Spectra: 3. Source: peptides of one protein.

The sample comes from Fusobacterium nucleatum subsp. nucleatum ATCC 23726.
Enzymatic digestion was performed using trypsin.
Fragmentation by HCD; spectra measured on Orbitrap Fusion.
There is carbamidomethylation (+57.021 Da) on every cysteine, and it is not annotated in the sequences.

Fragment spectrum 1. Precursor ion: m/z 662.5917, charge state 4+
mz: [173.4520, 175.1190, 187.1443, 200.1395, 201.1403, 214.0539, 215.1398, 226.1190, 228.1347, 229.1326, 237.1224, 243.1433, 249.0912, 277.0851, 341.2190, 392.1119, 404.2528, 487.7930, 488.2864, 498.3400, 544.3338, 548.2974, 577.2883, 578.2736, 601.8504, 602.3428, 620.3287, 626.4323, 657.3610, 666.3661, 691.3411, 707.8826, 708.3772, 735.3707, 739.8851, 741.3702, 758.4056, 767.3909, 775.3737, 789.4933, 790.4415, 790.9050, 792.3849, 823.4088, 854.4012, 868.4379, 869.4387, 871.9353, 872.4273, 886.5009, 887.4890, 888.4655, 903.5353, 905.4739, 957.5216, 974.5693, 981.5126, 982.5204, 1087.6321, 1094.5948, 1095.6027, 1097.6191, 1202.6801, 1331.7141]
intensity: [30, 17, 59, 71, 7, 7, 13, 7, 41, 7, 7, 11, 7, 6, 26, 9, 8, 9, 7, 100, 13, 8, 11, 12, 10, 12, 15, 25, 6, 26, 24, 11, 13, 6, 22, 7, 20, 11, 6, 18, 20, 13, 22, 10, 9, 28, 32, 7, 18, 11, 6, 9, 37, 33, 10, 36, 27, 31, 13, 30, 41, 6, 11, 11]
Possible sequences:
- TLNKYDGLYTM[Oxidation]EDLANYKPLIR 99%
Marked peaks: 175.12 y1, 498.34 y4, 626.43 y5, 789.49 y6, 903.54 y7, 974.57 y8, 487.79 y8²⁺, 544.33 y9²⁺, 1202.68 y10, 601.85 y10²⁺, 1331.71 y11, 666.37 y11²⁺, 739.89 y12²⁺, 871.94 y14²⁺, 215.14 b2, 620.33 b5, 735.37 b6, 792.38 b7, 905.47 b8, 886.50 y7-NH3, 657.36 y11-H2O²⁺, 707.88 y12-CH4SO²⁺, 775.37 b7-NH3, 187.14 a2, 200.14 LN-CO internal, 228.13 LN internal, 243.14 NK internal, 249.09 TM[Oxidation] internal, 277.09 M[Oxidation]E internal, 392.11 M[Oxidation]ED internal, 201.14 LN-CO internal+i

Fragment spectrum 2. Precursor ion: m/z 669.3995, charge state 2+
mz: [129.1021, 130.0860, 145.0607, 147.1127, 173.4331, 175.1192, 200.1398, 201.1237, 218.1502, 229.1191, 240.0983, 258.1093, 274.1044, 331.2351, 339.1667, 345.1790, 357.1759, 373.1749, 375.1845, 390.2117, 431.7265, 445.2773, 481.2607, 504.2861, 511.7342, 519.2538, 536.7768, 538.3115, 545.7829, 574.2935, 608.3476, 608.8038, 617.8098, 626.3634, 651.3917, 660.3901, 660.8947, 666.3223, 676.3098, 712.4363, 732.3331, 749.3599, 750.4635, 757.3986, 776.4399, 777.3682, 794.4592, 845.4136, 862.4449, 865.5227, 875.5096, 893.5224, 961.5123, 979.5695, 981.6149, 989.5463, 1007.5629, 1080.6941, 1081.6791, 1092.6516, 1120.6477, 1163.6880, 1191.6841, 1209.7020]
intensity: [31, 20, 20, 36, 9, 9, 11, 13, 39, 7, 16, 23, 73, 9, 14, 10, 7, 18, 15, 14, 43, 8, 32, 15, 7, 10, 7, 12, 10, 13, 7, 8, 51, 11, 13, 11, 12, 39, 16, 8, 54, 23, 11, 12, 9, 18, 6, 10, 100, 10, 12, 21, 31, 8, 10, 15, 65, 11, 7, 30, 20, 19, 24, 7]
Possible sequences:
- EQVIRPAVNLAK 99%
Marked peaks: 147.11 y1, 218.15 y2, 331.24 y3, 445.28 y4, 712.44 y7, 981.61 y9, 1080.69 y10, 258.11 b2, 357.18 b3, 626.36 b5, 794.46 b7, 893.52 b8, 1007.56 b9, 504.29 b9²⁺, 1120.65 b10, 1191.68 b11, 129.10 y1-H2O, 130.09 y1-NH3, 200.14 y2-H2O, 201.12 y2-NH3, 240.10 b2-H2O, 339.17 b3-H2O, 608.35 b5-H2O, 776.44 b7-H2O, 875.51 b8-H2O, 989.55 b9-H2O, 865.52 a8, 979.57 a9, 1092.65 a10, 1163.69 a11, 660.39 prec-H2O²⁺, 660.89 prec-H2O²⁺+i

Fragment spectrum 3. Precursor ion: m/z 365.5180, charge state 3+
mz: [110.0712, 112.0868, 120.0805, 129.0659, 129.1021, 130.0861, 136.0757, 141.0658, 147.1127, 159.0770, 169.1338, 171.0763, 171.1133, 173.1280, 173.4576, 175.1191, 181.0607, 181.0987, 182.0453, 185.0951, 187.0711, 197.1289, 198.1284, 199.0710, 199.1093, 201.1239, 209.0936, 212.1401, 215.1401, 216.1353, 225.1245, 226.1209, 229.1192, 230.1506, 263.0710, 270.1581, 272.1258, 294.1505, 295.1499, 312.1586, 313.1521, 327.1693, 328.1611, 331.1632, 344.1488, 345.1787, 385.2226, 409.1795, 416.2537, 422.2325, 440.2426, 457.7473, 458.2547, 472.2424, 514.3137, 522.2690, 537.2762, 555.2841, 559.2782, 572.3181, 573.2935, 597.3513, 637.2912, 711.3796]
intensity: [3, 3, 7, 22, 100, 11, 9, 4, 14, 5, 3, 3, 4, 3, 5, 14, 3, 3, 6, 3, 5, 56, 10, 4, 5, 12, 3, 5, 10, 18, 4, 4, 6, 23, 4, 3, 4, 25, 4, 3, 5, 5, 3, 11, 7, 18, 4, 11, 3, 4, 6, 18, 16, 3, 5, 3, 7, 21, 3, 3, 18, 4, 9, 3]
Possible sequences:
- EISKDIDM[Oxidation]K 99%
Marked peaks: 147.11 y1, 294.15 y2, 409.18 y3, 522.27 y4, 637.29 y5, 573.29 b5, 129.10 y1-H2O, 130.09 y1-NH3, 230.15 y2-CH4SO, 345.18 y3-CH4SO, 225.12 b2-H2O, 312.16 b3-H2O, 555.28 b5-H2O, 215.14 a2, 313.15 SKD-H2O internal, 331.16 SKD internal, 344.15 DID internal, 472.24 KDID internal

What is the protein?
Glutathione hydrolase proenzyme (ggt, D5REI2).

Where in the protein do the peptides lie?
EQVIRPAVNLAK (177-188), TLNKYDGLYTMEDLANYKPLIR (264-285), EISKDIDMK (372-380).

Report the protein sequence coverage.
Coverage: 43 of 579 residues, 7%.